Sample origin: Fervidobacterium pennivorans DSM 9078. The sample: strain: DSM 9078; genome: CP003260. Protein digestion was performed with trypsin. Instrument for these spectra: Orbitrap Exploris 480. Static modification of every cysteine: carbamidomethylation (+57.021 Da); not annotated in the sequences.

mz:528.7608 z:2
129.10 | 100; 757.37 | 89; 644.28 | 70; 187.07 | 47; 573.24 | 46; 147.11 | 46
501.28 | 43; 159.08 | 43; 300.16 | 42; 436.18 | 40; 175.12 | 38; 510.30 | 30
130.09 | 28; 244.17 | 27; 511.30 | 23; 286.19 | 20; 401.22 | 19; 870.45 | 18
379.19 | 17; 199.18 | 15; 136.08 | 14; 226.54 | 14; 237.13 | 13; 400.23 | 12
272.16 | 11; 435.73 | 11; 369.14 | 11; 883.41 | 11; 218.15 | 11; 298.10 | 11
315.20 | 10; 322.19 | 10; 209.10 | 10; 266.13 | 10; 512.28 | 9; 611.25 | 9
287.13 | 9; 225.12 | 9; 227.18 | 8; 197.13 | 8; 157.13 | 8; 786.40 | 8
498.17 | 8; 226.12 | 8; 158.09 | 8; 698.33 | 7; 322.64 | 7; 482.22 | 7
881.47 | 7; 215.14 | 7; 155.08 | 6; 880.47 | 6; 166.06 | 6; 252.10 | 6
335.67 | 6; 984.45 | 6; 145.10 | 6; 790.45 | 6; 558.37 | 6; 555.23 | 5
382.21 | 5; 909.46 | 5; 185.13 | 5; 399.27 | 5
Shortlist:
#1 DAILAHCEK [0.99]
Calculated mass: 1055.5070 Da | Protein's organism: Fervidobacterium pennivorans | Order not shown by the fragments: D1-A2, C7-E8
Annotation:
129.10,y(1)-H2O
130.09,y(1)-NH3
147.11,y(1)
157.13,AI-CO internal
159.08,a(2)
185.13,AI internal
187.07,b(2)
199.18,IL-CO internal
209.10,AH internal
227.18,IL internal
272.16,a(3)
298.10,HC internal
300.16,b(3)
322.19,LAH internal
322.64,y(5)++
369.14,AHC internal
379.19,y(6)++
435.73,y(7)++
436.18,y(3)
482.22,LAHC internal
555.23,y(4)-H2O
573.24,y(4)
644.28,y(5)
757.37,y(6)
870.45,y(7)